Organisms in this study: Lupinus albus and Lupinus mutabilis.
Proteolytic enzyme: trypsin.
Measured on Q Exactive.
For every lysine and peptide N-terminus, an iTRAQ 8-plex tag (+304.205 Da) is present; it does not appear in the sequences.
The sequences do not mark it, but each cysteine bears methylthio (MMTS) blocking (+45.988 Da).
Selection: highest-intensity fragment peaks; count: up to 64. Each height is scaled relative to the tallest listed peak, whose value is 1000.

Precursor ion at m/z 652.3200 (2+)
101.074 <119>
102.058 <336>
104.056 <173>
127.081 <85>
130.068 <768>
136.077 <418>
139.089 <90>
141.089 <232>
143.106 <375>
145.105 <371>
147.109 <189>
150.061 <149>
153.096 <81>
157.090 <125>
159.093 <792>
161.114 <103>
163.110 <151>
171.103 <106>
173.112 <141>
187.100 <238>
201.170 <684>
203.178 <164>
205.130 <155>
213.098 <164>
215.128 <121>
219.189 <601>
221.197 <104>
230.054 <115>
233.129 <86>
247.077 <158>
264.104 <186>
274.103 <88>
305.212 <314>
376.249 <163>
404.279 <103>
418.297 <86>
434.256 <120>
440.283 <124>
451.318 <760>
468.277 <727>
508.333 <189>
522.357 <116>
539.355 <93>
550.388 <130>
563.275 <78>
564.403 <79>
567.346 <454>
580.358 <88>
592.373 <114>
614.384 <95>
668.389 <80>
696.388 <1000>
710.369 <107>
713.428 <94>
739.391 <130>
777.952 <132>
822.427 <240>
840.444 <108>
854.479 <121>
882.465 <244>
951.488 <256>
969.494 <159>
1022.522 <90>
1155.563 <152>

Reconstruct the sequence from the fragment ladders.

Precursor: m/z 652.3200; charge: 2+; neutral mass: 1302.625 Da.

b series, reading in from the N-terminus, initial value a proton (1.007):
b1 468.277: +467.270 = Y with the terminal +304.21
b2 567.346: +99.069 = V
b3 696.388: +129.042 = E
b4 882.465: +186.077 = W
b5 969.494: +87.029 = S
Taking water and the last b ion from MH+ leaves 316.13 = a gap that this step does not resolve

Together the steps give YVEWS[316.13 Da], with each open stretch written as its mass.

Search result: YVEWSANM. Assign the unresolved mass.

- ANM: calculated 316.121, observed 316.13
Calculated mass 1302.622 Da; observed 1302.625 Da.

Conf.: firm
Peaks accounted for:
- imm. Y, 136.077
- y1, 150.061
- imm. W, 159.093
- y2-NH3, 247.077
- y2, 264.104
- cleaved tag, 305.212
- a1, 440.283
- b1, 468.277
- a2, 539.355
- b2, 567.346
- a3, 668.389
- b3, 696.388
- a4, 854.479
- b4, 882.465
- b5-H2O, 951.488
- b5, 969.494
- b6-H2O, 1022.522